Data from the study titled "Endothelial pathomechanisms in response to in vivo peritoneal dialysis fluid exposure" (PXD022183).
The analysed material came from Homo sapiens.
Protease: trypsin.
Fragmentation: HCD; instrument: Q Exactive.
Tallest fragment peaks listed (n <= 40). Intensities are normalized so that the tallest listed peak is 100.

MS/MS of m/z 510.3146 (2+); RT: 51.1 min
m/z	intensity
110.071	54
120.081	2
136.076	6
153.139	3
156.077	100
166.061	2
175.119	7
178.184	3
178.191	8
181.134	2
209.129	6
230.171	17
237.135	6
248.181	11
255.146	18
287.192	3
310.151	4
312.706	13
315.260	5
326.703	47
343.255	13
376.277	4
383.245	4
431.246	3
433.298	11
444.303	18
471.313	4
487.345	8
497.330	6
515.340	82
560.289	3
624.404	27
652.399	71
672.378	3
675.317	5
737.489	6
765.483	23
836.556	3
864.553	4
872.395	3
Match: (tmt)-ITAHLVH (confidence 99%)
Mods: a TMT 6/10/11-plex tag on the N-terminus | Chemical formula: C44[13C]4H79N12[15N]O11 | Bond coverage: 6 of 6 | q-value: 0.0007 | Order not shown by the fragments: none
Assignments:
imm(H) 110.07
y(1) 156.08
tag ion 230.17
y(2)-H2O 237.14
y(2) 255.15
internal-TAH 310.15
a(1) 315.26
b(4)(2+) 326.70
b(1) 343.26
b(5)(2+) 383.25
b(2) 444.30
a(3) 487.35
b(3)-H2O 497.33
b(3) 515.34
a(4) 624.40
b(4) 652.40
a(5) 737.49
b(5) 765.48
a(6) 836.56
b(6) 864.55